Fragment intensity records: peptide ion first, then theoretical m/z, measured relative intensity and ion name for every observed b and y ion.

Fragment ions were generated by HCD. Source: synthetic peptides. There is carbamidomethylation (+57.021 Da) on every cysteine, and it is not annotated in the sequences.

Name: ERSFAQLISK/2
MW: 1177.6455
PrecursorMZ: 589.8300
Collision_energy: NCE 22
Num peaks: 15
147.1128 16 y1
234.1448 78 y2
286.1510 6 b2
347.2289 17 y3
416.7192 23 b7++
460.3130 6 y4
473.2613 17 b8++
516.7773 16 b9++
525.3087 100 y9++
588.3715 5 y5
719.3471 21 b6
832.4312 33 b7
893.5091 7 y8
945.5153 71 b8
1032.5472 35 b9

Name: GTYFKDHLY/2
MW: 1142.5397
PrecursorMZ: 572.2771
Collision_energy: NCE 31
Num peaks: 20
159.0764 27 b2
182.0812 26 y1
295.1652 45 y2
322.1397 11 b3
338.1767 2 y5++
411.7109 30 y6++
425.1981 100 b7++
432.2242 17 y3
469.2082 4 b4
481.7402 44 b8++
493.2425 62 y7++
543.7664 13 y8++
547.2511 18 y4
597.3031 2 b5
675.3461 41 y5
712.3301 10 b6
822.4145 68 y6
849.3890 85 b7
962.4730 6 b8
985.4778 27 y7

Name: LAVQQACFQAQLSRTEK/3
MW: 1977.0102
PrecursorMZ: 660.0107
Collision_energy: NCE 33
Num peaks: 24
147.1128 19 y1
185.1284 100 b2
284.1969 14 b3
377.2031 3 y3
412.2554 4 b4
466.7616 11 y8++
530.7909 3 y9++
533.3042 5 y4
540.3140 4 b5
604.3251 23 y10++
620.3362 34 y5
684.3405 31 y11++
719.8590 64 y12++
733.4203 37 y6
783.8883 67 y13++
847.9176 39 y14++
861.4789 34 y7
897.4518 37 y15++
932.5160 63 y8
932.9703 26 y16++
1060.5746 29 y9
1207.6429 29 y10
1367.6736 16 y11
1438.7107 12 y12

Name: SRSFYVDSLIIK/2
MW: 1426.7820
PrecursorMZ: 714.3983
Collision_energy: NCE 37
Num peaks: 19
147.1128 62 y1
244.1404 5 b2
260.1969 47 y2
331.1725 2 b3
370.6899 5 b6++
373.2809 11 y3
428.2034 5 b7++
471.7194 13 b8++
478.2408 5 b4
573.3970 5 y5
641.3042 20 b5
740.3726 13 b6
787.4924 4 y7
855.3995 78 b7
942.4316 78 b8
1055.5156 100 b9
1168.5997 49 b10
1184.6561 2 y10
1281.6837 7 b11

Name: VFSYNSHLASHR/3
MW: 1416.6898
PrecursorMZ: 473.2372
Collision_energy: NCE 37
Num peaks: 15
175.1190 85 y1
247.1441 9 b2
312.1779 16 y2
360.6986 26 y6++
399.2099 33 y3
404.2146 19 y7++
461.2361 17 y8++
470.2470 95 y4
542.7678 9 y9++
583.3311 100 y5
586.2838 21 y10++
720.3900 52 y6
807.4220 68 y7
921.4650 40 y8
1084.5283 6 y9

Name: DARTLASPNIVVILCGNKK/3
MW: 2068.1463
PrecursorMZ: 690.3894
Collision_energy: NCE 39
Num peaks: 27
147.1128 11 y1
275.2078 10 y2
343.1725 3 b3
358.1903 2 b7++
360.1971 3 y6++
389.2507 4 y3
406.7167 9 b8++
416.7391 2 y7++
444.2201 3 b4
446.2722 15 y4
463.7382 10 b9++
466.2733 2 y8++
520.2802 14 b10++
557.3042 8 b5
569.8144 1 b11++
572.3495 2 y10++
606.3028 31 y5
628.3413 22 b6
715.3734 61 b7
719.3868 33 y6
812.4261 2 b8
832.4709 26 y7
926.4690 100 b9
931.5394 31 y8
1030.6078 14 y9
1039.5531 17 b10
1138.6215 6 b11

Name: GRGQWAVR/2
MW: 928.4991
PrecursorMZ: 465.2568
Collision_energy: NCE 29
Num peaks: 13
175.1190 100 y1
214.1299 16 b2
271.1513 5 b3
274.1874 10 y2
328.6668 12 b6++
345.2245 18 y3
399.2099 7 b4
531.3038 31 y4
585.2892 11 b5
656.3263 58 b6
659.3624 8 y5
716.3839 73 y6
755.3947 51 b7

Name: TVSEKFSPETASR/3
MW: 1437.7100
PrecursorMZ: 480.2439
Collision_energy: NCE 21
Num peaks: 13
201.1234 20 b2
330.6692 7 y6++
333.1881 2 y3
434.2358 4 y4
511.7669 3 y9++
563.2784 1 y5
576.2882 2 y10++
619.8042 100 y11++
660.3311 3 y6
669.3384 2 y12++
747.3632 2 y7
779.3934 2 b7
894.4316 2 y8

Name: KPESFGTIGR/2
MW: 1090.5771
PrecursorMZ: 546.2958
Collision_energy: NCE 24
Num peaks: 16
175.1190 4 y1
226.1550 34 b2
232.1404 2 y2
345.2245 2 y3
355.1976 9 b3
442.2296 3 b4
446.2722 1 y4
482.2484 100 y9++
503.2936 14 y5
589.2980 7 b5
650.3621 9 y6
737.3940 28 y7
860.4512 3 b8
866.4366 57 y8
917.4727 4 b9
963.4894 98 y9

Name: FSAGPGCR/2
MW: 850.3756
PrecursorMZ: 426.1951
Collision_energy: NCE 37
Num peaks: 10
175.1190 27 y1
235.1077 19 b2
245.1156 35 y4++
273.6263 9 y5++
335.1496 4 y2
392.1711 23 y3
489.2238 54 y4
546.2453 79 y5
617.2824 100 y6
704.3145 84 y7

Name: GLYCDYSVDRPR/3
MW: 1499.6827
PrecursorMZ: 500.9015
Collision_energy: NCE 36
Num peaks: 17
171.1128 11 b2
175.1190 14 y1
214.6400 28 y3++
272.1717 27 y2
321.6877 4 y5++
334.1761 2 b3
365.2037 12 y6++
428.2728 32 y3
446.7354 92 y7++
504.2489 35 y8++
543.2997 4 y4
584.2642 100 y9++
642.3682 3 y5
665.7959 64 y10++
729.4002 9 y6
892.4636 4 y7
1007.4905 3 y8